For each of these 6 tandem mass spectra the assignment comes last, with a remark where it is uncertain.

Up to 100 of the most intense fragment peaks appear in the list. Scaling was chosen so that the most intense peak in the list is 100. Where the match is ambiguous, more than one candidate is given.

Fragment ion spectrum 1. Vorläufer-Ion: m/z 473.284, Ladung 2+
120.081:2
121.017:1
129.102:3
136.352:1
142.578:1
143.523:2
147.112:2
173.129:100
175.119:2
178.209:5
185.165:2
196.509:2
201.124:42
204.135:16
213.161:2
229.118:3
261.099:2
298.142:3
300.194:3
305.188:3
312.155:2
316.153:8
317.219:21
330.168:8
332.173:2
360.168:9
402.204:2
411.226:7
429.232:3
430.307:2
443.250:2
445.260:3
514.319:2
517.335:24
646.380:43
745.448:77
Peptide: SLVESILGK [98%]
Share of listed intensity explained: 90%
Backbone bonds with an ion: 7 of 8
From protein: V-type proton ATPase subunit E (LOC113499397, A0A7E5W4T6)
Protein positions: 142-150
Protein's organism: Trichoplusia ni
Measured neutral mass: 944.553 Da
Peak assignments: y1 147.11; y2 204.14; y3 317.22; y4 430.31; y5 517.34; y6 646.38; y7 745.45; b2 201.12; b3 300.19; b4 429.23; y1-H2O 129.10; b4-H2O 411.23; a2 173.13; int LV-CO 185.17; int LV 213.16; int VE 229.12; int VES-H2O 298.14; int ESI-H2O 312.16; int VES 316.15; int ESI 330.17; int ESIL 443.25

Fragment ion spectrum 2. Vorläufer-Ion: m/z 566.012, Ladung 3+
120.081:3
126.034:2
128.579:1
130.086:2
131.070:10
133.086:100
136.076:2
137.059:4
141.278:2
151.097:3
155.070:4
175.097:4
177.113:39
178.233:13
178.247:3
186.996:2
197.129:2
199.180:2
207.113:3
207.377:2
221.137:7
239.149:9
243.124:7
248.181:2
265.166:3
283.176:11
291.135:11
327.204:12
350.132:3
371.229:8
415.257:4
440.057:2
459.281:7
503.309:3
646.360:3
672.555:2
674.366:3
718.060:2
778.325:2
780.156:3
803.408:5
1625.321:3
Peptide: unassigned
Measured neutral mass: 1695.014 Da

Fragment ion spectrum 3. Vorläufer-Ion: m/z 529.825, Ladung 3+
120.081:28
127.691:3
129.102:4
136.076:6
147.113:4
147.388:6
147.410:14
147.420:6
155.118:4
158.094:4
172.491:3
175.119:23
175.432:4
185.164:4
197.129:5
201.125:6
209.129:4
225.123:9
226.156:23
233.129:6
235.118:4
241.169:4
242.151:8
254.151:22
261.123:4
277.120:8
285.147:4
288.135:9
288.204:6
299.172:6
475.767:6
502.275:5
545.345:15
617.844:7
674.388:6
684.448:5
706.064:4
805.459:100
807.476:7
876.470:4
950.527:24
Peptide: no reliable match
Measured neutral mass: 1586.453 Da

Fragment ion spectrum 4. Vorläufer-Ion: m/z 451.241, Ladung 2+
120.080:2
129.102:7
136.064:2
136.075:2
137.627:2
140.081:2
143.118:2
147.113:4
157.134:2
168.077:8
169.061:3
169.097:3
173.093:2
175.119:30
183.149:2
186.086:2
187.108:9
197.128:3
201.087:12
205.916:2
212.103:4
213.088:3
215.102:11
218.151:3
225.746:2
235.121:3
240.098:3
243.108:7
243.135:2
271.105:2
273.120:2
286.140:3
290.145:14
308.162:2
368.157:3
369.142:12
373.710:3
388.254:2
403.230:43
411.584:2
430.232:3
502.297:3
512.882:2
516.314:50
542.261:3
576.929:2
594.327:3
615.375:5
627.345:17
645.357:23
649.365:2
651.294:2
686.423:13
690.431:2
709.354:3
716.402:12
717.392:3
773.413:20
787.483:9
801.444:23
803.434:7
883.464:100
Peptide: QGAELLDR [99%]
Share of listed intensity explained: 50%
Backbone bonds with an ion: 7 of 7
Measured neutral mass: 900.467 Da
Peak assignments: y1 175.12; y2 290.15; y3 403.23; y4 516.31; y5 645.36; y6 716.40; y7 773.41; b2 186.09; y2-NH3 273.12; y5-H2O 627.35; b2-H2O 168.08; b2-NH3 169.06; b3-NH3 240.10; b4-H2O 368.16; b4-NH3 369.14; b6-H2O 594.33; b7-H2O 709.35; int AE-CO 173.09; int AE 201.09; int EL 243.14

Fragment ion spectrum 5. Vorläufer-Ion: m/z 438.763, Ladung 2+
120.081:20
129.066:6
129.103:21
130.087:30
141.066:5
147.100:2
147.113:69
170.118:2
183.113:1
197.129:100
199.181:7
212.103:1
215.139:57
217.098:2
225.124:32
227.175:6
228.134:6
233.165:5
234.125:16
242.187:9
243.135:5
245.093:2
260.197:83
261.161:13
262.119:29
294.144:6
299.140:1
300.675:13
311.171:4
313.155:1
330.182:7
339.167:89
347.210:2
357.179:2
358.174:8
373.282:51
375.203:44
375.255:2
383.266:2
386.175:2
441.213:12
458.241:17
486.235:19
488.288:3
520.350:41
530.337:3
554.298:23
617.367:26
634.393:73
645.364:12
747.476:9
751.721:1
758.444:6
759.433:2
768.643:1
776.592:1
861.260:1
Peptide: ELNFLLK [95%]
Share of listed intensity explained: 75%
Backbone bonds with an ion: 6 of 6
Measured neutral mass: 875.511 Da
Peak assignments: y1 147.11; y2 260.20; y3 373.28; y4 520.35; y5 634.39; y6 747.48; b2 243.14; b3 357.18; y1-H2O 129.10; y1-NH3 130.09; y2-H2O 242.19; y5-NH3 617.37; b2-H2O 225.12; b3-H2O 339.17; b4-H2O 486.24; a2 215.14; int LL-CO 199.18; int LL 227.18; int LN 228.13; int FL-CO 233.17; int NF-CO 234.13; int FL 261.16; int NF 262.12; int LNF 375.20; int LNFL 488.29; immonium F 120.08

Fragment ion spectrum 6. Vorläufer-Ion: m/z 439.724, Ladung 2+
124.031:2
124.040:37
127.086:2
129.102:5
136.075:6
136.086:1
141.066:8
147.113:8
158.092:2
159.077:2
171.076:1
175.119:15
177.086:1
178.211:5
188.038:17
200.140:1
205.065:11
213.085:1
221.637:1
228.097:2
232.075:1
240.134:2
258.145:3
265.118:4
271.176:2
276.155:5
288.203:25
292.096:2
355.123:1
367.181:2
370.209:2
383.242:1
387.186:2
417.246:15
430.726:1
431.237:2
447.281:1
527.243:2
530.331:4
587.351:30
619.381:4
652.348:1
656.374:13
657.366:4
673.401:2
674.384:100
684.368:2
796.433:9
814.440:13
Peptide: GM(+15.99)SGIEIR [98%]
Share of listed intensity explained: 62%
Backbone bonds with an ion: 6 of 7
From protein: Collagen alpha-1(IV) chain (LOC113501211, A0A7E5WD26)
Protein positions: 886-893
Protein's organism: Trichoplusia ni
Measured neutral mass: 877.433 Da
Peak assignments: y1 175.12; y2 288.20; y3 417.25; y4 530.33; y5 587.35; y6 674.38; b2 205.07; b3 292.10; y1-NH3 158.09; y2-NH3 271.18; y6-H2O 656.37; b2-CH4SO 141.07; b3-CH4SO 228.10; b6-CH4SO 527.24; int SGI-H2O 240.13; int SGI 258.15; int SGIE 387.19

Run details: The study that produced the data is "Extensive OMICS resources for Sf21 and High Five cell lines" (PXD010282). The study's record names Spodoptera frugiperda and Trichoplusia ni. The peptides come from proteins digested with trypsin. Charge deconvolution was applied to those fragments whose charge was readable.